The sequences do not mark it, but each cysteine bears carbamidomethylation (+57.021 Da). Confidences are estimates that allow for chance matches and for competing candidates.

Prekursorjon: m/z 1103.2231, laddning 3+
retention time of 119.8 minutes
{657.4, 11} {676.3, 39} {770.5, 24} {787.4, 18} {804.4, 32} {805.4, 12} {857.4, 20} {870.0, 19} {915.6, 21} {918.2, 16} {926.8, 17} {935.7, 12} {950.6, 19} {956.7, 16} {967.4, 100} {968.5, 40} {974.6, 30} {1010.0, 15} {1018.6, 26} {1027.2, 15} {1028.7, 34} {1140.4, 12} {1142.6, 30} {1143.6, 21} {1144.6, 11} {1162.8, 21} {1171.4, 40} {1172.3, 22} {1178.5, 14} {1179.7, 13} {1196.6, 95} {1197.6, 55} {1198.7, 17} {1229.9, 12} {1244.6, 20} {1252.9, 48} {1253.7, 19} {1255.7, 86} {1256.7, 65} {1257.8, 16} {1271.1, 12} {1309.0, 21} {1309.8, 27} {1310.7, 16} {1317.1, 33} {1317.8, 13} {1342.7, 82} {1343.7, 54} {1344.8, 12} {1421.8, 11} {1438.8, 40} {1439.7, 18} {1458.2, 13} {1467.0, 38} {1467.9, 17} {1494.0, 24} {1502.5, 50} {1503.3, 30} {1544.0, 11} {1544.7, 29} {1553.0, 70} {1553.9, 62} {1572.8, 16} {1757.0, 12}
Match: IVMSDRNVLNLSPDTTIEITQYQNDAATGK
P(correct): 0.99
Formula: C140H231N39O51S; Precursor mass error: +2.2 ppm; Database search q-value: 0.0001; Stretches of unproven order: I1-V8, P13-T16, T20-Q21, N24-A26, G29-K30
Explained peaks: 676.3 = y7, 787.4 = y8-NH3, 804.4 = y8, 805.4 = y8 iso1, 870.0 = b16-H2O^2, 915.6 = b8, 926.8 = b17-H2O^2 or y17-NH3^2, 935.7 = b17^2, 967.4 = y9, 968.5 = y9 iso1, 974.6 = y18-H2O^2, 1027.2 = y19^2, 1028.7 = b9, 1140.4 = y21^2, 1142.6 = b10, 1143.6 = b10 iso1, 1171.4 = b21^2, 1196.6 = y11, 1197.6 = y11 iso1, 1252.9 = b22^2, 1255.7 = b11, 1256.7 = b11 iso1, 1309.8 = y12, 1310.7 = y12 iso1, 1317.1 = b23^2, 1342.7 = b12, 1343.7 = b12 iso1, 1421.8 = b13-H2O, 1438.8 = y13, 1439.7 = y13 iso1, 1467.0 = b26^2, 1502.5 = b27^2, 1544.0 = b28-H2O^2, 1553.0 = b28^2, 1757.0 = b16

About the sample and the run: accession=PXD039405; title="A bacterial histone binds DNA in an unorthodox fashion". The sample: organism: Bdellovibrio bacteriovorus; material: cells; extract: sucrose gradient top fraction (soluble cytosolic proteins); method: LTQ Orbitrap Velos, CID, 120 min stepped gradient. Cleavage enzyme: trypsin. The spectra were recorded with CID fragmentation. Fragments were measured at unit resolution, so match them within 0.5 m/z.